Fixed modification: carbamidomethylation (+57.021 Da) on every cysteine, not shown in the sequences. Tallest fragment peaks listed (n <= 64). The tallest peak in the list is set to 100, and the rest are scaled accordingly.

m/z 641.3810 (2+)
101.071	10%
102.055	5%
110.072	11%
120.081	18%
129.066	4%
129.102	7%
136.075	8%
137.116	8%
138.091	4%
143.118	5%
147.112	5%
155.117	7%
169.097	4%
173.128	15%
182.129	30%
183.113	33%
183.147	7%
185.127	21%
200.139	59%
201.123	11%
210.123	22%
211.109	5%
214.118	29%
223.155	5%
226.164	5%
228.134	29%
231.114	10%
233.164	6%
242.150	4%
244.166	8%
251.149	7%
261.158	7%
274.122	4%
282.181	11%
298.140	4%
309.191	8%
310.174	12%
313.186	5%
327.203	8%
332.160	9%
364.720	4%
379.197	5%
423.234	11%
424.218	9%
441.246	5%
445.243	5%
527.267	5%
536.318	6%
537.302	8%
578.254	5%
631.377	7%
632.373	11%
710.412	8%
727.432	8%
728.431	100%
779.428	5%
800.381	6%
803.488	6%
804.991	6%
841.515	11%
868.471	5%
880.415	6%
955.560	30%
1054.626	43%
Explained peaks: 185.127 y(1) | 631.377 y(5) | 728.431 y(6) | 364.720 y(6)^2 | 841.515 y(7) | 955.560 y(8) | 1054.626 y(9) | 228.134 b(2) | 327.203 b(3) | 441.246 b(4) | 210.123 b(2)-H2O | 211.109 b(2)-NH3 | 309.191 b(3)-H2O | 310.174 b(3)-NH3 | 423.234 b(4)-H2O | 424.218 b(4)-NH3 | 536.318 b(5)-H2O | 537.302 b(5)-NH3 | 101.071 a(1) | 200.139 a(2) | 632.373 p-H2O^2 | 214.118 VN internal | 233.164 FI-CO internal | 261.158 FI internal | 313.186 VVN internal | 332.160 PSF internal | 445.243 IPSF internal | 120.081 Imm-F
Sequence: QVVNIPSFIVR(+10.01)
Match confidence: almost certain, 99%
Next best: nothing close
Precursor error: -0.5 ppm | Explained intensity: 63% | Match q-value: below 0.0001 | Protein: Small ribosomal subunit protein uS4 (RPS9, P46781) | Position in protein: 140-150 | Organism: Homo sapiens | Precursor neutral mass: 1280.747 Da

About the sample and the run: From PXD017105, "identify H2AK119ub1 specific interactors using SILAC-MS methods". The sample under study is from Homo sapiens. Cleavage enzyme: trypsin. These are HCD spectra acquired on Q Exactive.